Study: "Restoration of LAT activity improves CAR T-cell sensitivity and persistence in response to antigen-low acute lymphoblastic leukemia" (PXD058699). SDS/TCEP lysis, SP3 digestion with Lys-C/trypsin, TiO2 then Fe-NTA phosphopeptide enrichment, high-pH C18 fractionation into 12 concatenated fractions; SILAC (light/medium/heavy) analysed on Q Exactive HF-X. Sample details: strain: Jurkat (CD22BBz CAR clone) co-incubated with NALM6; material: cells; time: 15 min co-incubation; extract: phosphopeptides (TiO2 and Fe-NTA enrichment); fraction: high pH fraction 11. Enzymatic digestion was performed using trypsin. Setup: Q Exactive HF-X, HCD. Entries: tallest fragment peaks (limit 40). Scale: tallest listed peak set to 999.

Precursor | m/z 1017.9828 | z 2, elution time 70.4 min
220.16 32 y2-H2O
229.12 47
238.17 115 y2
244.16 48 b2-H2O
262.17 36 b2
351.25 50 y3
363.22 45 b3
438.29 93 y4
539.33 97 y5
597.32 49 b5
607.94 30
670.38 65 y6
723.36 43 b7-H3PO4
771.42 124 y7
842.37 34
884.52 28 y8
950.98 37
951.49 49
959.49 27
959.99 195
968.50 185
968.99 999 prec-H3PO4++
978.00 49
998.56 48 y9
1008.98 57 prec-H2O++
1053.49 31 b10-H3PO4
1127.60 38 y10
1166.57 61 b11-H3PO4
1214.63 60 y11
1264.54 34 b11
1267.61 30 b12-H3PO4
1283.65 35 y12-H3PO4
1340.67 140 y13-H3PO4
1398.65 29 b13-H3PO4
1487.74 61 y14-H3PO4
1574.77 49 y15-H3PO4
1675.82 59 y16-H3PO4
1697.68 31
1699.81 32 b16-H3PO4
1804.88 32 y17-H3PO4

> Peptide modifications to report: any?
Yes, namely a SILAC label on K1, phosphorylation on S7 and a SILAC label on K18.

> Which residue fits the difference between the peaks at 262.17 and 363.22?
The spacing of 101.05 matches threonine (T), whose residue mass is 101.05.

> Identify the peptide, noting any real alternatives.
#1 K[Label:2H(4)]ETSFGS[Phospho]SENITMTSLSK[Label:2H(4)] 98%